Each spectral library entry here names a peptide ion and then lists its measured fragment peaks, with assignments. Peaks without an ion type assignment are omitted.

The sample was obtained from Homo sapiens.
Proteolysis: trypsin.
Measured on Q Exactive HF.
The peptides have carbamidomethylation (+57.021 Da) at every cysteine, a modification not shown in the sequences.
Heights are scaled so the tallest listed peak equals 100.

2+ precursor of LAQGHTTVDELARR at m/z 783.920
110.071 : 5 = Imm-H,
112.087 : 12 = Imm-R-17,
157.109 : 8 = y1-18,
158.092 : 14 = y1-17,
175.119 : 100 = y1,
479.274 : 7 = a5,
507.269 : 7 = b5,
599.322 : 6 = y10^2,
608.317 : 6 = b6,
627.830 : 6 = y11^2,
644.385 : 20 = y5,
683.348 : 7 = y12-17^2,
691.861 : 5 = y12^2,
727.377 : 6 = y13^2,
742.395 : 5 = y6-17,
774.918 : 28 = parent-18^2,
775.413 : 46 = parent-17^2,
790.421 : 6 = b8-18,
923.462 : 14 = b9,
942.498 : 5 = y8-17,
1043.549 : 6 = y9-17,
1165.590 : 10 = b11,
1392.733 : 9 = b13
Match confidence: 99%